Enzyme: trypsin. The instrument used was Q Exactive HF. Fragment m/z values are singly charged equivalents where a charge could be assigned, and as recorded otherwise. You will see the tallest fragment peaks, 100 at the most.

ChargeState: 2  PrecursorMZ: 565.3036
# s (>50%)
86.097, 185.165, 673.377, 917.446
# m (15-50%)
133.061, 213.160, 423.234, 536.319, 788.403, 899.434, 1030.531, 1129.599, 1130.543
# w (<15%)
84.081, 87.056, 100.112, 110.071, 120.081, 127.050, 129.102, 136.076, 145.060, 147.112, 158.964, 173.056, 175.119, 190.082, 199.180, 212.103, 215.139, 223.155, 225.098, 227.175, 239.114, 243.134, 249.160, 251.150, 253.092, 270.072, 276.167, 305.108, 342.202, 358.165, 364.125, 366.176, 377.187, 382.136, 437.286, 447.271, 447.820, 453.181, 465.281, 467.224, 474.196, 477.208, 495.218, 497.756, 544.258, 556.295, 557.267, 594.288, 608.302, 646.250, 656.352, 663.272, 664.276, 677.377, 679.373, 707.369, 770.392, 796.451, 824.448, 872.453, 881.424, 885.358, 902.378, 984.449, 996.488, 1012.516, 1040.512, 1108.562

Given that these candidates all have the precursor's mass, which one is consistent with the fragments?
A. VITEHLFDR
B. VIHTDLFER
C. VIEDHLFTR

C, namely VIEDHLFTR.

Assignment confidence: almost certain, 99%
Peak annotations:
* 86.10 = imm L/I
* 110.07 = imm H
* 120.08 = imm F
* 175.12 = y1
* 185.17 = a2
* 213.16 = b2
* 215.14 = int IE-CO
* 223.16 = int HL-CO
* 225.10 = int DH-CO
* 243.13 = int IE
* 251.15 = int HL
* 253.09 = int DH
* 276.17 = y2
* 342.20 = b3
* 364.13 = int EDH-H2O
* 366.18 = int DHL
* 382.14 = int EDH
* 423.23 = y3
* 495.22 = int IEDH
* 536.32 = y4
* 556.30 = p-H2O 2+
* 594.29 = b5
* 656.35 = y5-NH3
* 673.38 = y5
* 679.37 = a6
* 707.37 = b6
* 770.39 = y6-H2O
* 788.40 = y6
* 899.43 = y7-H2O
* 917.45 = y7
* 1012.52 = y8-H2O
* 1030.53 = y8
* 1129.60 = p